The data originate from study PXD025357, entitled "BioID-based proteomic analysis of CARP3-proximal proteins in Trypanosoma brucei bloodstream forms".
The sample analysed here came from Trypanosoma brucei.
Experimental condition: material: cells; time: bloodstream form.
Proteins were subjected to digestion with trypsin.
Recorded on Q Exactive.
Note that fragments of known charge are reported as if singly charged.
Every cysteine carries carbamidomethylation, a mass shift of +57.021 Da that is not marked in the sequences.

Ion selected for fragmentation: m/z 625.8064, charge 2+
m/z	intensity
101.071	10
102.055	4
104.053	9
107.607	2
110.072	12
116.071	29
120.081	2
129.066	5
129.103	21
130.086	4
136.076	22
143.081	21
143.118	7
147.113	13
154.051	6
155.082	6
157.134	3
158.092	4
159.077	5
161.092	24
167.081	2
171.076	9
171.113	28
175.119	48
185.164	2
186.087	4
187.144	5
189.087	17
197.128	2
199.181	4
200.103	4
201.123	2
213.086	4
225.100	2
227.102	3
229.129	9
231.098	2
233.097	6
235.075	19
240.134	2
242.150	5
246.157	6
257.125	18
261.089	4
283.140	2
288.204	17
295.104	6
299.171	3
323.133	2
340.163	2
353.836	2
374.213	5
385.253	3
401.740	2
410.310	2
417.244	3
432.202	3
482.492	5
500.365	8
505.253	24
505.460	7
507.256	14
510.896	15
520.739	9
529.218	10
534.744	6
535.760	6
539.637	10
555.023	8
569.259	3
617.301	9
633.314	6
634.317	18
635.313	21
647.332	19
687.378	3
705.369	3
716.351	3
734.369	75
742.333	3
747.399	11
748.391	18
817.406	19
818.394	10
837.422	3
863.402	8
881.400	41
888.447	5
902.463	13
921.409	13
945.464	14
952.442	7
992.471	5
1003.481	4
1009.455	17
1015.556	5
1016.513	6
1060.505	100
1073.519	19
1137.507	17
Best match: IGAGAM[+15.9949]STEEIR (prob. 99%)
Mods: oxidation on M6 | Monoisotopic mass: 1249.5973 Da | Error: +0.8 ppm | Share of listed intensity explained: 37% | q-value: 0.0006 | Order not fixed by the main ion series: T8-E9
Annotation: 175.119 -> y1 | 288.204 -> y2 | 417.244 -> y3 | 647.332 -> y5 | 734.369 -> y6 | 881.400 -> y7 | 952.442 -> y8 | 1009.455 -> y9 | 1137.507 -> y11 | 569.259 -> y11 2+ | 171.113 -> b2 | 242.150 -> b3 | 299.171 -> b4 | 158.092 -> y1-NH3 | 716.351 -> y6-H2O | 817.406 -> y7-CH4SO | 863.402 -> y7-H2O | 432.202 -> y7-H2O 2+ | 945.464 -> y9-CH4SO | 1073.519 -> y11-CH4SO | 143.118 -> a2 | 617.301 -> precursor-NH3 2+ | 186.087 -> int GAG | 200.103 -> int AGA | 257.125 -> int GAGA | 102.055 -> imm(E) | 104.053 -> imm(M)